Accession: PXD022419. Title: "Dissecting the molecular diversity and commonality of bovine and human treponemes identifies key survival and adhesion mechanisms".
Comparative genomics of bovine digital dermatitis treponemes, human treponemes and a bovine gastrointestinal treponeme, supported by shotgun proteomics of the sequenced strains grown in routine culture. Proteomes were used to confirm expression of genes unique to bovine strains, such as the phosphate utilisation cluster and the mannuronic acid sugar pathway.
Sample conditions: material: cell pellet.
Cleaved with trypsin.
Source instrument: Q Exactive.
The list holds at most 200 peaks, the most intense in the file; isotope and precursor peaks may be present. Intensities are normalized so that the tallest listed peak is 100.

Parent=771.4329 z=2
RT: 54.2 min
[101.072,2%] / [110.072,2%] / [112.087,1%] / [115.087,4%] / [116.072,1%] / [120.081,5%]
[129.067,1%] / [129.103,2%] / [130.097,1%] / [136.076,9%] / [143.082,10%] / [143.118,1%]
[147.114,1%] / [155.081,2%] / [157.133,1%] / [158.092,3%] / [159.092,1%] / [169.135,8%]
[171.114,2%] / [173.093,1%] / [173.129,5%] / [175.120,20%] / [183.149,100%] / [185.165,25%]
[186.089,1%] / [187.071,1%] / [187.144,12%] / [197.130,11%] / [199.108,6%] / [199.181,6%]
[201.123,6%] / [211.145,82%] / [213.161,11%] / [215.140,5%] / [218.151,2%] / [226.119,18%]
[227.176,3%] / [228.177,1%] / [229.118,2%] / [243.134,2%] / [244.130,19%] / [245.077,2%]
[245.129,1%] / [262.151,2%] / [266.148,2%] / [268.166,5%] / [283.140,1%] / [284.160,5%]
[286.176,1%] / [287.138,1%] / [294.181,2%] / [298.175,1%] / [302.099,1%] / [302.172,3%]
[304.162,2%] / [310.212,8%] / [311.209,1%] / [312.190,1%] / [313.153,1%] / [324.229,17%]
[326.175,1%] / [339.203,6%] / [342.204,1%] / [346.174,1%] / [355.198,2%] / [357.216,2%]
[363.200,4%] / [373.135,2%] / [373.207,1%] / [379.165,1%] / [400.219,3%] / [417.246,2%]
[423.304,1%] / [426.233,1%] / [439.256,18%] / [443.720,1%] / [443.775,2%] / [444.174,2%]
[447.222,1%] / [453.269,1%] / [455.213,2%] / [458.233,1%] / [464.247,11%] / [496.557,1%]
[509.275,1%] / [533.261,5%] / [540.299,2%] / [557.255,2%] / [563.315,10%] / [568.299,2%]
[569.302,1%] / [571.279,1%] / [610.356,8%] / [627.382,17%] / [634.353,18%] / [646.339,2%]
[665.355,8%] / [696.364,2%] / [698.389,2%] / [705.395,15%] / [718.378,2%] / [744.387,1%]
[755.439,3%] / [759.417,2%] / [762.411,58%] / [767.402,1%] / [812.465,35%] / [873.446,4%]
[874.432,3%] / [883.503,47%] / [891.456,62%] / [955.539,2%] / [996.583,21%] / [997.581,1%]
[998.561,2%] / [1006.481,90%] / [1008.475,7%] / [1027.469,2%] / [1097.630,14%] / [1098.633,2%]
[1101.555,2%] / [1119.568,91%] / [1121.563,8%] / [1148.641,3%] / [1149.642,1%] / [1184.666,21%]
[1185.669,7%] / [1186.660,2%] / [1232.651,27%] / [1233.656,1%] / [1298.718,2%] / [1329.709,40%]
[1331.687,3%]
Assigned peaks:
* 175.120 = y1 +R
* 262.151 = y2 +S
* 363.200 = y3 +T
* 464.247 = y4 +T
* 563.315 = y5 +V
* 634.353 = y6 +A
* 705.395 = y7 +A
* 762.411 = y8 +G
* 891.456 = y9 +E
* 1006.481 = y10 +D
* 1119.568 = y11 +L
* 1232.651 = y12 +L
* 1329.709 = y13 +P
* 665.355 = y13²⁺
* 213.161 = b2 +IV
* 310.212 = b3 +P
* 158.092 = y1-NH3
* 346.174 = y3-NH3
* 447.222 = y4-NH3
* 873.446 = y9-H2O
* 874.432 = y9-NH3
* 1101.555 = y11-H2O
* 185.165 = a2
* 101.072 = internal GA-CO
* 115.087 = internal AA-CO
* 129.067 = internal GA
* 143.082 = internal AA
* 143.118 = internal AV-CO
* 169.135 = internal VP-CO
* 171.114 = internal AV
* 173.129 = internal VT-CO
* 183.149 = internal PL-CO
* 187.071 = internal EG
* 197.130 = internal VP
* 199.181 = internal LL-CO
* 201.123 = internal VT
* 211.145 = internal PL
* 227.176 = internal LL
* 229.118 = internal LD
* 245.077 = internal DE
* 284.160 = internal VTT-H2O
* 302.099 = internal DEG
* 302.172 = internal VTT
* 324.229 = internal PLL
* 342.204 = internal LLD
* 373.135 = internal DEGA
* 373.207 = internal AVTT
* 439.256 = internal PLLD
* 568.299 = internal PLLDE
* 112.087 = imm. R-NH3
* 228.177 = internal LL+i
* 569.302 = internal PLLDE+i
* 1233.656 = y12+i
Proposed sequence: IVPLLDEGAAVTTSR
Match probability: 0.99
Runners-up: none
Modified residues: none | Chemical formula: C67H116N18O23 | Calculated mass: 1540.8461 Da | Precursor error: +3.4 ppm | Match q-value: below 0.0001 | Observed mass: 1540.851 Da